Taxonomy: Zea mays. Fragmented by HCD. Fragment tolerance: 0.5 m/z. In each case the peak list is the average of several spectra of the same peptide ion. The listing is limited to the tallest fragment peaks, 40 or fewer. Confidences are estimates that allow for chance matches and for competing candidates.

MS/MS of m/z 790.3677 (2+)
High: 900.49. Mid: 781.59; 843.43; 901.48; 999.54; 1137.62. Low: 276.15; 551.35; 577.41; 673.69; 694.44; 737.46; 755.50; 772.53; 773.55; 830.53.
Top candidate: SGAEVHVGHELC(cam)ER (very likely)
Elemental formula: C64H102N22O23S
Intensity explained: 79%
Cleavages seen: 4 of 13
Peak annotations: {"577.41": "y4", "694.44": "b13-H2O^2+", "737.46": "b8", "781.59": "p-H2O^2+", "843.43": "y6", "900.49": "y7", "901.48": "y7 iso1", "999.54": "y8"}